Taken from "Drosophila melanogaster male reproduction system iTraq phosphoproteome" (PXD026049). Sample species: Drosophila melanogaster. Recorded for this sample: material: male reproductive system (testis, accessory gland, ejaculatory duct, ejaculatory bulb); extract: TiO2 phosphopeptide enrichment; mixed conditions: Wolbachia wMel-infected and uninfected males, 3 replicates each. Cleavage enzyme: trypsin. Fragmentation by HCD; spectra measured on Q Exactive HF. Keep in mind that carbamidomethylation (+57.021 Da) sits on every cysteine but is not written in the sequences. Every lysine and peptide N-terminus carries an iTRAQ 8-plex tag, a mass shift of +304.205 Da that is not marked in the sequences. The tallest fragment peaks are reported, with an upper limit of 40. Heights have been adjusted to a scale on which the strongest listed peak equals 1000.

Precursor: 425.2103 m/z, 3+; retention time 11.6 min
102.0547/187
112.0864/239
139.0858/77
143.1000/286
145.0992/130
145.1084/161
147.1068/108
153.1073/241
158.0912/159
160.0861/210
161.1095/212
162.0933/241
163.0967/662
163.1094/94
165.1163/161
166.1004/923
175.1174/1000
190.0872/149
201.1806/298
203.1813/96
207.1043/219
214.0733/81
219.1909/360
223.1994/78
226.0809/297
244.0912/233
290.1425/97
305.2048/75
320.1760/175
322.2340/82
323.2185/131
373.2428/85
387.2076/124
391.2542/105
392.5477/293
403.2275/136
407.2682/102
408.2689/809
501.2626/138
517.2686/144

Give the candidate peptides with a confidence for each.
S[+79.9663]RENLDR (0.99)

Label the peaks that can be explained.
175.1174: y1, 290.1425: y2, 403.2275: y3, 517.2686: y4, 158.0912: y1-NH3, 387.2076: b4-H3PO4^2, 501.2626: b6-H3PO4^2, 392.5477: prec-H3PO4^3, 102.0547: Imm-E, 112.0864: Imm-R-NH3

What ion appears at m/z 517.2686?
Assignment for m/z 517.2686: y4, i.e. the last 4 residues (NLDR), charge 1+.

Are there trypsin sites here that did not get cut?
The chain stayed uncut after R2, which makes 1.

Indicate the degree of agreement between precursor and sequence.
Taking 425.2116 as the calculated m/z, the error equals -3.1 ppm.